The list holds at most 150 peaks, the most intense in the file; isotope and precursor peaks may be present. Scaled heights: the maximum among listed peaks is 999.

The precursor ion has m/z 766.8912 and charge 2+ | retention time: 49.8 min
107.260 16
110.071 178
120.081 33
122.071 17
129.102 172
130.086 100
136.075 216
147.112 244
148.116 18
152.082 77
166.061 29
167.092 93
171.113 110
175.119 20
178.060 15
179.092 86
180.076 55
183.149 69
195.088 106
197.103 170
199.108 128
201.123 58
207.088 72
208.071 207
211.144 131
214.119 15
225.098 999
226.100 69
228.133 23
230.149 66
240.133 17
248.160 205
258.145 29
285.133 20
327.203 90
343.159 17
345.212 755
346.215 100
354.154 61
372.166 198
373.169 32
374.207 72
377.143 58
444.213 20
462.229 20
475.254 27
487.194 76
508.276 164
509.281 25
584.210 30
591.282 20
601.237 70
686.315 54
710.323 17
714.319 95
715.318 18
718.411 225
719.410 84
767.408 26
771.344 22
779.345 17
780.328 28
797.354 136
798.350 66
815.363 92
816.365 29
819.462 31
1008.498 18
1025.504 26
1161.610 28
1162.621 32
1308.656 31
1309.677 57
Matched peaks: 147.112: y1, 248.160: y2, 345.212: y3, 508.276: y4, 718.411: y6, 819.462: y7, 1161.610: y10, 225.098: b2, 372.166: b3, 487.194: b4, 601.237: b5, 714.319: b6, 815.363: b7, 1025.504: b9, 129.102: y1-18, 130.086: y1-17, 230.149: y2-18, 327.203: y3-18, 207.088: b2-18, 354.154: b3-18, 584.210: b5-17, 797.354: b7-18, 197.103: a2, 171.113: TP-28 internal, 183.149: PL-28 internal, 199.108: TP internal, 211.144: PL internal, 228.133: NL internal, 285.133: HF internal, 343.159: DNL internal, 374.207: PLY internal, 377.143: FDN internal, 475.254: TPLY internal, 110.071: H immonium, 120.081: F immonium, 136.075: Y immonium, 148.116: y1 isotope, 226.100: b2 isotope, 346.215: y3 isotope, 373.169: b3 isotope, 509.281: y4 isotope, 715.318: b6 isotope, 719.410: y6 isotope, 798.350: b7-18 isotope, 816.365: b7 isotope, 1162.621: y10 isotope
Possible peptides: {"SHFDNLTPLYPTK": 0.99}
PTMs: none; Theoretical neutral mass: 1531.7671 Da; Mass error: +0.5 ppm; Backbone bonds with an ion: 10 of 12; Source protein: Transcription termination factor Rho (rho, N0BBI6); Position in protein: 131-143; Residues the ladder does not order: S1-H2, P8-L9

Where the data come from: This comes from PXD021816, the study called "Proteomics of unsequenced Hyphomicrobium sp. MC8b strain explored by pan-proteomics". This sample is of Hyphomicrobium sp. MC8b origin. Sample details: strain: MC8b; material: cells; medium: mineral minimal medium; time: exponential phase; genome: PRJEB40967. Protease: trypsin. Mass spectrometer: Q Exactive HF.